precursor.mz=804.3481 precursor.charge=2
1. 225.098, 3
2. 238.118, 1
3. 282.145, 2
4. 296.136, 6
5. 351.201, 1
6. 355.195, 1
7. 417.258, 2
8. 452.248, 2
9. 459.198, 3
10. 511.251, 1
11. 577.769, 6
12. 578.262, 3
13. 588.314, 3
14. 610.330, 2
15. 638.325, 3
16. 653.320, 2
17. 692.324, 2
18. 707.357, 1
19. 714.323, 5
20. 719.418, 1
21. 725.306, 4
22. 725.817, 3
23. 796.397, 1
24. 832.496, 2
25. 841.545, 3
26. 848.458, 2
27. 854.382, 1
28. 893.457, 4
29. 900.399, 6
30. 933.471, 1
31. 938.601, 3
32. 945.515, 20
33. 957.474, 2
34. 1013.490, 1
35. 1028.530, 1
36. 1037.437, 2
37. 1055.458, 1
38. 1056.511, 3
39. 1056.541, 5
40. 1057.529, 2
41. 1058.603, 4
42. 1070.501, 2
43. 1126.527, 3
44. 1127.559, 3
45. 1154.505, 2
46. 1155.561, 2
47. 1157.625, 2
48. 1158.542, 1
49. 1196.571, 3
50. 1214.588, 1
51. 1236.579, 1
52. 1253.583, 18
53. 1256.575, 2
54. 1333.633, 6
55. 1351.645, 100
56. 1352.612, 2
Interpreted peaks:
1351.645 y13-H3PO4
900.399 y8-H3PO4
296.136 y3-H3PO4
714.323 y7-H3PO4
725.306 y13++
1196.571 b12-H2O
225.098 y2-H3PO4
459.198 y4-H3PO4
282.145 int(SPP)
452.248 int(PPSGL)
1070.501 y10-H3PO4
610.330 b7
355.195 int(PSGL)
238.118 b3-H2O
1214.588 b12
1013.490 y9-H3PO4
796.397 b8
Possible peptides:
1. ASPPSGLWSPAYAS(+79.97)H (good)
2. ASPPSGLWS(+79.97)PAYASH (speculative)
These differ only in where the modification sits.
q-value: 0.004 | Taxon: Homo sapiens | Residues the ladder does not order: A1-S2, P3-L7, S9-Y12, A13-H15

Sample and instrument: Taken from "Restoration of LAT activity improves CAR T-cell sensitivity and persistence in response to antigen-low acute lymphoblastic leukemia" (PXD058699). Sample source (organism): Homo sapiens. The peptides come from proteins digested with trypsin. The data come from Q Exactive HF-X. Multiply charged fragments may be listed at their singly charged m/z, since the data were charge-deconvoluted.